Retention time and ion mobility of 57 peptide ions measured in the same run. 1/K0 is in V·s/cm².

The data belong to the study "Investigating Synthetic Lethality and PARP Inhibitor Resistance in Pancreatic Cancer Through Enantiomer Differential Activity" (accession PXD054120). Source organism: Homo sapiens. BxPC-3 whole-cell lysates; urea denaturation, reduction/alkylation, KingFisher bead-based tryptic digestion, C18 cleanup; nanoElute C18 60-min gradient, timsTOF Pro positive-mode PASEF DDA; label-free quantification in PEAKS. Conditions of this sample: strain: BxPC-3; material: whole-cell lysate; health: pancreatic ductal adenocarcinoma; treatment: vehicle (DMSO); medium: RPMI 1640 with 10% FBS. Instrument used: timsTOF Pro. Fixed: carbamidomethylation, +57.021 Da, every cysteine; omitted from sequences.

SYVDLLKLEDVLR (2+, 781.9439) RT 50.1 min; 1/K0 = 1.112
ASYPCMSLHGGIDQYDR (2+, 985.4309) RT 31.1 min; 1/K0 = 1.141
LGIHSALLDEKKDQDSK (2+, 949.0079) RT 21.0 min; 1/K0 = 1.199
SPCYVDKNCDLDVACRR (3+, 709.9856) RT 22.0 min; 1/K0 = 0.930
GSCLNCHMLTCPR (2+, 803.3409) RT 23.0 min; 1/K0 = 1.064
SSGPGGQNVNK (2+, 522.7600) RT 10.4 min; 1/K0 = 0.826
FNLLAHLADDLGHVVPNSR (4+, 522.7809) RT 49.3 min; 1/K0 = 0.877
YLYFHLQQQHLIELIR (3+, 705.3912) RT 43.4 min; 1/K0 = 0.946
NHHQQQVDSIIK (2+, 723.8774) RT 14.7 min; 1/K0 = 0.984
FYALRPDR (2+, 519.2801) RT 21.5 min; 1/K0 = 0.854
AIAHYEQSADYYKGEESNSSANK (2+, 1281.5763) RT 19.8 min; 1/K0 = 1.252
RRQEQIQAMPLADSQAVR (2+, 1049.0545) RT 23.8 min; 1/K0 = 1.173
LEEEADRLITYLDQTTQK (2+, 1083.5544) RT 43.8 min; 1/K0 = 1.253
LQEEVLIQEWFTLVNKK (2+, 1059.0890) RT 55.3 min; 1/K0 = 1.308
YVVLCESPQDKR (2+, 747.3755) RT 20.8 min; 1/K0 = 1.052
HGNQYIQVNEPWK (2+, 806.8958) RT 28.9 min; 1/K0 = 1.033
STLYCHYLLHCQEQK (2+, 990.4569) RT 23.9 min; 1/K0 = 1.177
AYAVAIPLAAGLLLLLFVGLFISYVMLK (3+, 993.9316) RT 59.3 min; 1/K0 = 1.256
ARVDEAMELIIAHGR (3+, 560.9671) RT 35.6 min; 1/K0 = 0.854
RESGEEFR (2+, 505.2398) RT 11.5 min; 1/K0 = 0.834
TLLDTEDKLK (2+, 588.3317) RT 25.0 min; 1/K0 = 0.951
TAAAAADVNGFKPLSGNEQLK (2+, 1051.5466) RT 30.6 min; 1/K0 = 1.242
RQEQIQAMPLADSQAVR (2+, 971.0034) RT 27.4 min; 1/K0 = 1.147
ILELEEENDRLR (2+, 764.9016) RT 28.6 min; 1/K0 = 1.073
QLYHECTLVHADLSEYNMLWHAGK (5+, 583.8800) RT 40.1 min; 1/K0 = 0.906
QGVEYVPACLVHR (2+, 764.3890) RT 30.6 min; 1/K0 = 1.075
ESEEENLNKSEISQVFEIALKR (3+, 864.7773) RT 43.8 min; 1/K0 = 1.086
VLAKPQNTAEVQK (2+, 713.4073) RT 14.7 min; 1/K0 = 1.015
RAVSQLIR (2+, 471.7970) RT 16.3 min; 1/K0 = 0.812
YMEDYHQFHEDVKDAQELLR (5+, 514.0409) RT 36.6 min; 1/K0 = 0.859
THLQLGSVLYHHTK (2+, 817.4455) RT 21.9 min; 1/K0 = 1.135
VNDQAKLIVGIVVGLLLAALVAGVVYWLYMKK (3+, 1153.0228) RT 58.9 min; 1/K0 = 1.406
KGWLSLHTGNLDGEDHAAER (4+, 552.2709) RT 26.3 min; 1/K0 = 0.861
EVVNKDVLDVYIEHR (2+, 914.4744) RT 33.2 min; 1/K0 = 1.127
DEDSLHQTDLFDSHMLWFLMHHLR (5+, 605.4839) RT 52.2 min; 1/K0 = 0.832
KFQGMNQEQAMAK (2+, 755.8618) RT 17.7 min; 1/K0 = 1.013
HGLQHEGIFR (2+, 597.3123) RT 16.9 min; 1/K0 = 0.901
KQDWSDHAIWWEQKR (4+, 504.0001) RT 28.4 min; 1/K0 = 0.801
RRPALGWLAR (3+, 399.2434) RT 23.0 min; 1/K0 = 0.767
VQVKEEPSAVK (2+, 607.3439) RT 14.6 min; 1/K0 = 0.918
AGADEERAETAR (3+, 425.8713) RT 8.0 min; 1/K0 = 0.755
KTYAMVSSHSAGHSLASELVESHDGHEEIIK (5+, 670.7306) RT 27.5 min; 1/K0 = 0.938
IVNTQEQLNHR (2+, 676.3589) RT 14.7 min; 1/K0 = 0.959
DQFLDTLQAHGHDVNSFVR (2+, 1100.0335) RT 37.9 min; 1/K0 = 1.226
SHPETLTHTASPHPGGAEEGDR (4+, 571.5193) RT 14.2 min; 1/K0 = 0.893
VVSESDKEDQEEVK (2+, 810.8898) RT 22.5 min; 1/K0 = 1.118
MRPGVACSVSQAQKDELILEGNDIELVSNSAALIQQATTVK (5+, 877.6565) RT 58.6 min; 1/K0 = 1.104
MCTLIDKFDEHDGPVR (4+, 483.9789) RT 31.3 min; 1/K0 = 0.826
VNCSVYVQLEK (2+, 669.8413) RT 38.2 min; 1/K0 = 0.995
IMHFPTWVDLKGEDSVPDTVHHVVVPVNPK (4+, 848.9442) RT 41.6 min; 1/K0 = 1.103
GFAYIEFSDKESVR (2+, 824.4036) RT 34.4 min; 1/K0 = 1.091
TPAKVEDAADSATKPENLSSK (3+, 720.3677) RT 20.0 min; 1/K0 = 0.888
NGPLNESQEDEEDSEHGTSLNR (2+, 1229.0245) RT 21.2 min; 1/K0 = 1.195
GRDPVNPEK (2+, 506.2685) RT 8.0 min; 1/K0 = 0.808
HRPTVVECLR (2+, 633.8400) RT 15.9 min; 1/K0 = 0.920
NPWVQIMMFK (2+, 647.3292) RT 49.2 min; 1/K0 = 0.959
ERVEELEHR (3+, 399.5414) RT 13.2 min; 1/K0 = 0.718